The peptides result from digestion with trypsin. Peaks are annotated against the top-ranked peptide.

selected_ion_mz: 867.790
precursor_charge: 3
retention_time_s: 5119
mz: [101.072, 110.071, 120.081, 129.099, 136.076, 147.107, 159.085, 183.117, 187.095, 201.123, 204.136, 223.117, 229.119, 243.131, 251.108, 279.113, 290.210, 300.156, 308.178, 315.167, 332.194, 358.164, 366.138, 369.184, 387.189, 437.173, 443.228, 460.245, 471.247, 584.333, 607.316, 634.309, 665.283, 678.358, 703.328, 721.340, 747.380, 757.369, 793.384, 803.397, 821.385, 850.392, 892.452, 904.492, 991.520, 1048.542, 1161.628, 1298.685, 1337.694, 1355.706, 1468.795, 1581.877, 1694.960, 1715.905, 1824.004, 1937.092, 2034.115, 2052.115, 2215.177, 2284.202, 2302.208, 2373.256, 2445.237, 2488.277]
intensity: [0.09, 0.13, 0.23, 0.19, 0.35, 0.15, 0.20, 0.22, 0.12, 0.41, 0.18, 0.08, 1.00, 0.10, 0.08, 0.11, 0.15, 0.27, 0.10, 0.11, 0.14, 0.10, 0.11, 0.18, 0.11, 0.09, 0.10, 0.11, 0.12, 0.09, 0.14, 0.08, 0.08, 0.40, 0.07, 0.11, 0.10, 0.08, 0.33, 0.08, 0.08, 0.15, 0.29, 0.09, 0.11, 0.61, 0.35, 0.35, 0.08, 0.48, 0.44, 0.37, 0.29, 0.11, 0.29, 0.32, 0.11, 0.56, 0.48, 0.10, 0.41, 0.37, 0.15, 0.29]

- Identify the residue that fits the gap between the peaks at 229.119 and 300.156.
  Subtraction gives 71.037, which matches the residue mass of alanine (A) (71.037).

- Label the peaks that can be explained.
  204.14 y2 +GK, 332.19 y3 +Q, 607.32 y5 +FQ, 678.36 y6 +A, 793.38 y7 +D, 892.45 y8 +V, 991.52 y9 +V, 1048.54 y10 +G, 1161.63 y11 +L, 1298.69 y12 +H, 1355.71 y13 +G, 1468.80 y14 +L, 1581.88 y15 +L, 1694.96 y16 +L, 1824.00 y17 +E, 1937.09 y18 +L, 2052.12 y19 +D, 2215.18 y20 +Y, 2302.21 y21 +S, 2373.26 y22 +A, 2488.28 y23 +D, 229.12 b2 +LD, 300.16 b3 +A, 387.19 b4 +S, 665.28 b6 +YD, 315.17 y3-NH3, 443.23 y4-NH3, 1337.69 y13-H2O, 2034.12 y19-H2O, 2284.20 y21-H2O, 201.12 a2, 358.16 int DLE, 471.25 int DLEL, 101.07 Q immonium, 110.07 H immonium, 120.08 F immonium, 136.08 Y immonium

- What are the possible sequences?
  LDASYDLELLLGHLGVVDAFQQGK
Confidence: secure

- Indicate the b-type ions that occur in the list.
  b2, b3, b4 and b6.

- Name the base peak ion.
  It is b2 at m/z 229.119: the first 2 residues (LD), charge 1+.

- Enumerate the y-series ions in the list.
  y2, y3, y5, y6, y7, y8, y9, y10, y11, y12, y13, y14, y15, y16, y17, y18, y19, y20, y21, y22 and y23.